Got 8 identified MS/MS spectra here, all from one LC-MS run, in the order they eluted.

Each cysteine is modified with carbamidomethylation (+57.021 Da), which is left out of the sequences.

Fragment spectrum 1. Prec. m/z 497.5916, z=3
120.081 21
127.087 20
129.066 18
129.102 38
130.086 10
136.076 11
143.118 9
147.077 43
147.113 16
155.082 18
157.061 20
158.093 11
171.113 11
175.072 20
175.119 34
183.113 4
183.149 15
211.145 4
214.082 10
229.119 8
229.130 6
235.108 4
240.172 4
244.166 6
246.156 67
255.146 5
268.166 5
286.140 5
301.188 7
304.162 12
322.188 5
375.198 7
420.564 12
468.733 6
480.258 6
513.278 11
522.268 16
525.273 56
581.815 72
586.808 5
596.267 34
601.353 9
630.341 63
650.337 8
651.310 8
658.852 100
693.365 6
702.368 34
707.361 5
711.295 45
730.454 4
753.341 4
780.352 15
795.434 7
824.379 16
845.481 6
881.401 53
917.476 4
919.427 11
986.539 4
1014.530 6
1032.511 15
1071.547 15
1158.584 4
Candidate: SSGPILREEFEAR (confidence 99%)
Mass error: +0.3 ppm; From protein: Ras GTPase-activating-like protein IQGAP2 (IQGAP2, Q13576); Order not shown by the fragments: none
Fragment matches: 120.081 [imm(F)], 127.087 [internal GP-CO], 147.077 [a2], 155.082 [internal GP], 157.061 [b2-H2O], 158.093 [y1-NH3], 175.072 [b2], 175.119 [y1], 183.149 [internal PI-CO], 211.145 [internal PI], 214.082 [b3-H2O], 229.130 [y2-NH3], 246.156 [y2], 268.166 [internal GPI], 375.198 [y3], 420.564 [y10 3+], 468.733 [y7 2+], 522.268 [y4], 525.273 [y8 2+], 581.815 [y9 2+], 630.341 [y10 2+], 650.337 [y11-NH3 2+], 651.310 [y5], 658.852 [y11 2+], 693.365 [y12-H2O 2+], 702.368 [y12 2+], 780.352 [y6], 919.427 [y7-NH3], 1032.511 [y8-NH3]

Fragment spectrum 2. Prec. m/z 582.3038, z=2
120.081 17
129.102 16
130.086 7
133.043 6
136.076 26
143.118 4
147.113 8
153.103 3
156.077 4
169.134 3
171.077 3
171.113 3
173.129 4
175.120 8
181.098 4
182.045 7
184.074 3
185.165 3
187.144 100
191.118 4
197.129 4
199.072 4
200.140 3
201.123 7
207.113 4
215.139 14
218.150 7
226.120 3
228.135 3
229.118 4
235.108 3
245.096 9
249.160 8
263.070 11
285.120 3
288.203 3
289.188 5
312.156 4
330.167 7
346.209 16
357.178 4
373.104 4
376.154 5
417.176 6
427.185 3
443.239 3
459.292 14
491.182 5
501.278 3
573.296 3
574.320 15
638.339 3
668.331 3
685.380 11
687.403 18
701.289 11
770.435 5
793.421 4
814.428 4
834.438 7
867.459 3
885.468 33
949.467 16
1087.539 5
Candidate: TLDM[Oxidation]LDLGAAK (confidence 99%)
Mass error: +2.3 ppm; From protein: ATP synthase F(1) complex subunit delta, mitochondrial (ATP5F1D, P30049); Order not shown by the fragments: T1-L2
Fragment matches: 129.102 [y1-H2O], 130.086 [y1-NH3], 143.118 [internal LG-CO], 147.113 [y1], 171.113 [internal LG], 187.144 [a2], 197.129 [b2-H2O], 200.140 [y2-H2O], 201.123 [y2-NH3], 215.139 [b2], 218.150 [y2], 229.118 [internal LD], 263.070 [internal DM[Oxidation]], 289.188 [y3], 312.156 [b3-H2O], 330.167 [b3], 346.209 [y4], 357.178 [internal DLGA], 376.154 [internal LDM[Oxidation]], 459.292 [y5], 491.182 [internal DM[Oxidation]LD], 573.296 [prec-H2O 2+], 574.320 [y6], 687.403 [y7], 770.435 [y8-CH4SO], 834.438 [y8], 885.468 [y9-CH4SO], 949.467 [y9]

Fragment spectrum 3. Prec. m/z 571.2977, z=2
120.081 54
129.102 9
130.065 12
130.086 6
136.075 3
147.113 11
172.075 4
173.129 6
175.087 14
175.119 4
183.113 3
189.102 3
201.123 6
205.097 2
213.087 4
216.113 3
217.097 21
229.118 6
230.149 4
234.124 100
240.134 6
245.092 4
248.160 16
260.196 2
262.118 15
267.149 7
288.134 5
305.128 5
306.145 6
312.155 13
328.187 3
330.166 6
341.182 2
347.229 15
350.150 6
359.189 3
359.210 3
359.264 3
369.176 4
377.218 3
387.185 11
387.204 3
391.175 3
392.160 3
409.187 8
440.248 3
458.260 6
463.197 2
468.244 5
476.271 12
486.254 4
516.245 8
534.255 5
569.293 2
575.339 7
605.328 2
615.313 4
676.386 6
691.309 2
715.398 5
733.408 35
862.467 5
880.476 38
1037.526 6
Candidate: NFFGTVEVTK (confidence 99%)
Mass error: -0.6 ppm; From protein: 17-beta-hydroxysteroid dehydrogenase type 2 (HSD17B2, P37059); Order not shown by the fragments: N1-F2
Fragment matches: 120.081 [imm(F)], 129.102 [y1-H2O], 130.086 [y1-NH3], 147.113 [y1], 173.129 [internal TV-CO], 183.113 [internal TV-H2O], 201.123 [internal TV], 205.097 [internal FG], 229.118 [internal VE], 230.149 [y2-H2O], 234.124 [a2], 245.092 [b2-NH3], 248.160 [y2], 262.118 [b2], 288.134 [internal FGT-H2O], 306.145 [internal FGT], 312.155 [internal TVE-H2O], 328.187 [internal VEV], 330.166 [internal TVE], 347.229 [y3], 387.185 [internal GTVE], 391.175 [b3-H2O], 392.160 [b3-NH3], 409.187 [b3], 458.260 [y4-H2O], 476.271 [y4], 575.339 [y5], 676.386 [y6], 715.398 [y7-H2O], 733.408 [y7], 862.467 [y8-H2O], 880.476 [y8]

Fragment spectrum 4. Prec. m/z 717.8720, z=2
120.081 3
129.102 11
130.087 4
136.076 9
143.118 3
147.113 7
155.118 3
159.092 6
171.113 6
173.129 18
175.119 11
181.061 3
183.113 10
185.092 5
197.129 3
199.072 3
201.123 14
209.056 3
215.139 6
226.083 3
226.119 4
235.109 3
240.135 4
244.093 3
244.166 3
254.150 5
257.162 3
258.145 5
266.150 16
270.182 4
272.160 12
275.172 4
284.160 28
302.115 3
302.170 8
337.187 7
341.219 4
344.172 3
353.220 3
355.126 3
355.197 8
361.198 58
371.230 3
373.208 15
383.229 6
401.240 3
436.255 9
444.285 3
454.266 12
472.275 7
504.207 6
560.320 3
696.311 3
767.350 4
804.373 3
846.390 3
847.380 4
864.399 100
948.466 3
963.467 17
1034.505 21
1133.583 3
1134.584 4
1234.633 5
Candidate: VTTVAVPAGYDWR (confidence 99%)
Mass error: -0.6 ppm; From protein: Alanine--glyoxylate aminotransferase (AGXT, P21549); Order not shown by the fragments: V1-T2, G9-D11
Fragment matches: 136.076 [imm(Y)], 143.118 [internal VA-CO], 159.092 [imm(W)], 171.113 [internal VA], 173.129 [a2], 175.119 [y1], 183.113 [b2-H2O], 197.129 [internal VP], 201.123 [b2], 226.119 [internal PAG], 254.150 [internal TVA-H2O], 270.182 [internal VAV], 272.160 [internal TVA], 284.160 [b3-H2O], 302.115 [internal DW], 302.170 [b3], 344.172 [y2-NH3], 361.198 [y2], 371.230 [internal TVAV], 373.208 [internal TTVA], 383.229 [b4-H2O], 401.240 [b4], 444.285 [a5], 454.266 [b5-H2O], 472.275 [b5], 504.207 [internal PAGYD], 696.311 [y5], 767.350 [y6], 846.390 [y7-H2O], 847.380 [y7-NH3], 864.399 [y7], 963.467 [y8], 1034.505 [y9], 1133.583 [y10], 1134.584 [y10 M+1], 1234.633 [y11]

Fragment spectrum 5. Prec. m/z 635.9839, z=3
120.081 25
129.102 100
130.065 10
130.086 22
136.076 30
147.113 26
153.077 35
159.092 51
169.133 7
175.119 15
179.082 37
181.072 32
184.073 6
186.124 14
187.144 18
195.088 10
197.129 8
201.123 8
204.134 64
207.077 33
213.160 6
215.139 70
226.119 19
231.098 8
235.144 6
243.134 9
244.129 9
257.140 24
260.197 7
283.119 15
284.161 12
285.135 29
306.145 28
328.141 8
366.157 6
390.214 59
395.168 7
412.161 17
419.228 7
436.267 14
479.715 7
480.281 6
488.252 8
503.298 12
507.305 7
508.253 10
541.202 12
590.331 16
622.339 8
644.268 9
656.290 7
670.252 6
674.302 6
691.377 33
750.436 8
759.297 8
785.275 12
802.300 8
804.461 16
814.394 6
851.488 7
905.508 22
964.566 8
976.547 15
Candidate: [Carbamyl]-HFTEEDKATITSLWGK (confidence 99%)
Mass error: +1.6 ppm; Order not shown by the fragments: T3-D6
Fragment matches: 120.081 [imm(F)], 129.102 [y1-H2O], 130.086 [y1-NH3], 147.113 [y1], 153.077 [a1], 159.092 [imm(W)], 181.072 [b1], 186.124 [y2-H2O], 204.134 [y2], 328.141 [b2], 390.214 [y3], 488.252 [internal TSLW], 503.298 [y4], 590.331 [y5], 691.377 [y6], 802.300 [b6], 804.461 [y7], 905.508 [y8], 976.547 [y9]

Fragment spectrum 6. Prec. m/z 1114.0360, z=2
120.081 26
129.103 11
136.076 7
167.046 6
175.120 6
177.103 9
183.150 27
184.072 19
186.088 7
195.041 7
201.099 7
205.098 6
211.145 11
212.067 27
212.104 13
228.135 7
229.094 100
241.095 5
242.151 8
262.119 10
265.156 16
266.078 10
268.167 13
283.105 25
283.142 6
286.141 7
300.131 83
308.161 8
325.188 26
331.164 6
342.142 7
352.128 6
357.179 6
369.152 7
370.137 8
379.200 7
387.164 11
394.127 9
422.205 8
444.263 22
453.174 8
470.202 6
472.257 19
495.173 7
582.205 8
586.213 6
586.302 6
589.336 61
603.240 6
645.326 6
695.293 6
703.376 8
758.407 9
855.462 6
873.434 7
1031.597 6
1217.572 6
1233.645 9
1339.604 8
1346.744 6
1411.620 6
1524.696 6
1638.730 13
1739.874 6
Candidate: NNASTDYDLSDKSINPLGGFV (confidence 90%)
Mass error: +6.0 ppm; From protein: Large ribosomal subunit protein uL3 (RPL3, P39023); Order not shown by the fragments: T5-D6, Y7-D8, S10-D11, K12-I14, P16-L17, F20-V21
Fragment matches: 120.081 [imm(F)], 136.076 [imm(Y)], 177.103 [internal GF-CO], 183.150 [internal PL-CO], 186.088 [internal NA], 201.099 [a2], 205.098 [internal GF], 211.145 [internal PL], 212.067 [b2-NH3], 212.104 [internal NP], 228.135 [internal IN], 229.094 [b2], 262.119 [internal GGF], 265.156 [y2], 268.167 [internal PLG], 283.105 [b3-NH3], 300.131 [b3], 325.188 [internal INP], 331.164 [internal SDK], 369.152 [b4-H2O], 370.137 [b4-NH3], 379.200 [y4], 387.164 [b4], 394.127 [internal DYD], 470.202 [b5-H2O], 472.257 [internal PLGGF], 495.173 [internal TDYD], 586.213 [b6-NH3], 589.336 [y6], 603.240 [b6], 703.376 [y7], 1031.597 [y10], 1233.645 [y12], 1346.744 [y13], 1524.696 [b14], 1638.730 [b15]

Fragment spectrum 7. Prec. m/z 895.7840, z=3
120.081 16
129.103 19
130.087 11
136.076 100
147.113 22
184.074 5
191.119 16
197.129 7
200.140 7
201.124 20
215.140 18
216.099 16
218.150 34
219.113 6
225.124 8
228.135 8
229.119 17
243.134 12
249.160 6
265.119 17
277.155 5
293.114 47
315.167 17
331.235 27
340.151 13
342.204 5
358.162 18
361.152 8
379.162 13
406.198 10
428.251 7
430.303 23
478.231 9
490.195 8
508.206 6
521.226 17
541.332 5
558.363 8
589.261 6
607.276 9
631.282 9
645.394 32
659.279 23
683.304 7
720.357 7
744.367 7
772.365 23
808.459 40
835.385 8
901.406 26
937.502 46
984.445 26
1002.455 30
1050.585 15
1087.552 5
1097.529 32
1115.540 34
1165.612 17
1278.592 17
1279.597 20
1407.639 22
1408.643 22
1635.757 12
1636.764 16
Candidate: AFTSDHIETLYELDIEYSQVLAK (confidence 99%)
Mass error: +3.0 ppm; From protein: Ferrochelatase, mitochondrial (FECH, P22830); Order not shown by the fragments: A1-F2, T3-H6
Fragment matches: 120.081 [imm(F)], 129.103 [y1-H2O], 130.087 [y1-NH3], 136.076 [imm(Y)], 147.113 [y1], 191.119 [a2], 197.129 [internal TL-H2O], 200.140 [y2-H2O], 201.124 [y2-NH3], 215.140 [internal TL], 216.099 [internal SQ], 218.150 [y2], 219.113 [b2], 225.124 [internal IE-H2O], 228.135 [internal QV], 229.119 [internal LD], 243.134 [internal IE], 249.160 [internal LY-CO], 265.119 [internal YE-CO], 277.155 [internal LY], 293.114 [internal YE], 315.167 [internal SQV], 331.235 [y3], 340.151 [internal ELD-H2O], 342.204 [internal LDI], 358.162 [internal ELD], 361.152 [internal YSQ-H2O], 379.162 [internal YSQ], 406.198 [internal LYE], 428.251 [internal SQVL], 430.303 [y4], 478.231 [internal YSQV], 508.206 [internal EYSQ], 521.226 [internal YELD], 541.332 [y5-NH3], 558.363 [y5], 631.282 [a6], 645.394 [y6], 659.279 [b6], 744.367 [a7], 772.365 [b7], 808.459 [y7], 901.406 [b8], 937.502 [y8], 984.445 [b9-H2O], 1002.455 [b9], 1050.585 [y9], 1097.529 [b10-H2O], 1115.540 [b10], 1165.612 [y10], 1278.592 [b11], 1279.597 [b11 M+1], 1407.639 [b12], 1408.643 [b12 M+1], 1635.757 [b14], 1636.764 [b14 M+1]

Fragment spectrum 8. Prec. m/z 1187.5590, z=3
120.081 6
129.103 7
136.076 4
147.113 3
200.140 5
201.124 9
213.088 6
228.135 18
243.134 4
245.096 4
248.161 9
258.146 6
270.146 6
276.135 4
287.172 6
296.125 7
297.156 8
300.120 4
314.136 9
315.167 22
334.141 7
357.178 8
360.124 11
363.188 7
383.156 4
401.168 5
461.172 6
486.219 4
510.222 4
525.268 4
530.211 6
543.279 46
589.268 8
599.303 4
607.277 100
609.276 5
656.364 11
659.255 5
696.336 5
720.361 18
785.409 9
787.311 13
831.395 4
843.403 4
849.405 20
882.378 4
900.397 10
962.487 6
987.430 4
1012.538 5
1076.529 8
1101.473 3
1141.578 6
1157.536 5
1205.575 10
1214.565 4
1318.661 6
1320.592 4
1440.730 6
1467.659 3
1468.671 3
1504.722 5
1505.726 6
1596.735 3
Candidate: GGLSPDTSEEQIKEYFGAFGEIENIELPM[Oxidation]DTK (confidence 99%)
Mass error: -0.0 ppm; From protein: Heterogeneous nuclear ribonucleoprotein D-like (HNRNPDL, O14979); Order not shown by the fragments: G1-L3, P5-Q11, K13-F19, G20-E21
Fragment matches: 120.081 [imm(F)], 129.103 [y1-H2O], 136.076 [imm(Y)], 147.113 [y1], 200.140 [a3], 201.124 [internal LS], 213.088 [internal PD], 228.135 [b3], 243.134 [internal EI], 245.096 [internal PM[Oxidation]], 248.161 [y2], 258.146 [internal KE], 276.135 [internal FGA], 287.172 [a4], 296.125 [internal PDT-H2O], 297.156 [b4-H2O], 300.120 [internal SPD], 314.136 [internal PDT], 315.167 [b4], 334.141 [internal FGE], 357.178 [internal IEN], 360.124 [internal PM[Oxidation]D], 363.188 [y3], 401.168 [internal SPDT], 461.172 [internal PM[Oxidation]DT], 486.219 [internal EIEN], 510.222 [y4], 530.211 [internal PDTSE], 543.279 [y5-CH4SO], 589.268 [y5-H2O], 607.277 [y5], 656.364 [y6-CH4SO], 659.255 [internal PDTSEE], 720.361 [y6], 785.409 [y7-CH4SO], 831.395 [y7-H2O], 849.405 [y7], 962.487 [y8], 1012.538 [y9-CH4SO], 1076.529 [y9], 1101.473 [b11], 1141.578 [y10-CH4SO], 1205.575 [y10], 1214.565 [b12], 1318.661 [y11], 1440.730 [y13-CH4SO], 1504.722 [y13], 1505.726 [y13 M+1]

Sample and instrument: Biological source: Homo sapiens. Recorded for this sample: clinical group: histologically normal; time: fetal; material: liver; extract: basic reversed-phase peptide fractionation; method: basic reversed-phase fractionation, LTQ Orbitrap Elite; fraction: 23. Fragmentation was done with HCD.